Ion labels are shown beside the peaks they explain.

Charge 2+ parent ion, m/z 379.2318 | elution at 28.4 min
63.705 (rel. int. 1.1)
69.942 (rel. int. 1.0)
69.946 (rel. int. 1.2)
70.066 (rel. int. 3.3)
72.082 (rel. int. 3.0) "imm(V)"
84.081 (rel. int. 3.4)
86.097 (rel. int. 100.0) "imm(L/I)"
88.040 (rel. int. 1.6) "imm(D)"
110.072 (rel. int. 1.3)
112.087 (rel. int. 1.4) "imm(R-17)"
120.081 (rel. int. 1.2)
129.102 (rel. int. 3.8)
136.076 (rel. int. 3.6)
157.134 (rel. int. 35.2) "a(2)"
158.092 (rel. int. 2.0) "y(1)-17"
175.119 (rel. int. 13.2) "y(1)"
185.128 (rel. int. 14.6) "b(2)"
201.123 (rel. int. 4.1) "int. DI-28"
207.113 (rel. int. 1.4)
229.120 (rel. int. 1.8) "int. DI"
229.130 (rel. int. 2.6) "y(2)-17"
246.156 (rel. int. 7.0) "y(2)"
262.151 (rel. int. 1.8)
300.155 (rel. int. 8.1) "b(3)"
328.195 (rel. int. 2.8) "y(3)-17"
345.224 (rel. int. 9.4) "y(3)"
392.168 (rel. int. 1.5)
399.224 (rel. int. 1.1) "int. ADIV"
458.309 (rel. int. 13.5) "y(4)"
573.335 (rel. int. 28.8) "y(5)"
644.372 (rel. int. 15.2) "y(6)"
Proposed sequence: LADIVAR (firm)
Molecular formula: C33H60N10O10; Monoisotopic mass: 756.4494 Da; Backbone bonds with an ion: 6 of 6; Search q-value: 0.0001; Precursor neutral mass: 756.449 Da

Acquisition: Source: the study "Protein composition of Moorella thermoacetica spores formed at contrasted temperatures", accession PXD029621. This sample is of Moorella thermoacetica ATCC 39073 origin. Spores lysed by bead beating, proteins given a short SDS-PAGE migration and in-gel trypsin digestion; nanoLC C18 75-min gradient on a Q Exactive Plus, data-dependent HCD, label-free spectral counting. Experimental condition: strain: ATCC 39073; material: spores; treatment: sporulation at 55 °C; medium: meat liver agar; extract: total spore protein extract. The sample was digested using trypsin. Spectra from Exactive Plus, fragmentation method HCD.